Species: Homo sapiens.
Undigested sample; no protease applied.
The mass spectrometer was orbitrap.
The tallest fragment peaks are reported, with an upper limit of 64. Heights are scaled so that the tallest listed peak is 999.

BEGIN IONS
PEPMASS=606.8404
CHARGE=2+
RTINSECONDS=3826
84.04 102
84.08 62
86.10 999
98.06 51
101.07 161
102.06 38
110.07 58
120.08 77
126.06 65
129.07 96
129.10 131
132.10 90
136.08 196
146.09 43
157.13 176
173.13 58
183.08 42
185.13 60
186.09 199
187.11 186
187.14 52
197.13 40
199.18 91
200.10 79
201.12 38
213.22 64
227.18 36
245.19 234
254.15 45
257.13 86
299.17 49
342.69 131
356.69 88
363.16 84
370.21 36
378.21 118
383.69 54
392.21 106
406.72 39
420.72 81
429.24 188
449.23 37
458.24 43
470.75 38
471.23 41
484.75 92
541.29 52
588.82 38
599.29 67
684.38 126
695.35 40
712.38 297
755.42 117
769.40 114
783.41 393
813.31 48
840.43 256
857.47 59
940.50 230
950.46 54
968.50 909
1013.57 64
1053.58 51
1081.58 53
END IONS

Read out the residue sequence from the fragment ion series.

The precursor is at m/z 606.8404, its charge is 2+, and its neutral mass is 1211.666 Da.

y-ion series, C-terminus onward, starting at 19.018 (water plus a proton):
y1 132.10: +113.08 = L/I
y2 245.19: +113.09 = L/I
y? 1013.57: +768.38 = residues not identified by this step
Mass difference, last y ion to MH+: 199.10 = maybe A + Q; order not shown

b ladder, read from the N-terminal end, beginning with a proton (1.007):
b2 200.10: +199.09 = maybe A + Q; order not shown
b4 471.23: +271.13 = maybe D + R; order not shown
b5 599.29: +128.06 = Q
b6 712.38: +113.09 = L/I
b7 783.41: +71.03 = A
b8 840.43: +57.02 = G
b9 968.50: +128.07 = Q
b10 1081.58: +113.08 = L/I
From the last b ion to the whole peptide (MH+, less water): 113.08 = L/I

Result: <gap 199.09><gap 271.13>QLAGQLL, incomplete where a mass is shown. Each L may be isoleucine.

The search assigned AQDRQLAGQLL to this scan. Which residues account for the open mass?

199.09: AQ, 199.096 by calculation
271.13: DR, 271.128 by calculation
The peptide's calculated mass is 1211.662 Da.

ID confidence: confident
Marked peaks:
m/z 84.04: imm(Q-NH3)
m/z 86.10: imm(L/I)
m/z 101.07: imm(Q)
m/z 129.07: internal AG
m/z 132.10: y1
m/z 157.13: internal LA-CO
m/z 183.08: b2-NH3
m/z 185.13: internal LA
m/z 186.09: internal GQ
m/z 200.10: b2
m/z 227.18: y2-H2O
m/z 245.19: y2
m/z 257.13: internal AGQ
m/z 299.17: internal GQL
m/z 356.69: b6++
m/z 370.21: internal QLAG
m/z 383.69: b7-NH3++
m/z 392.21: b7++
m/z 420.72: b8++
m/z 471.23: b4
m/z 484.75: b9++
m/z 541.29: b10++
m/z 599.29: b5
m/z 684.38: a6
m/z 695.35: b6-NH3
m/z 712.38: b6
m/z 755.42: a7
m/z 783.41: b7
m/z 840.43: b8
m/z 940.50: a9
m/z 968.50: b9
m/z 1013.57: y9
m/z 1053.58: a10
m/z 1081.58: b10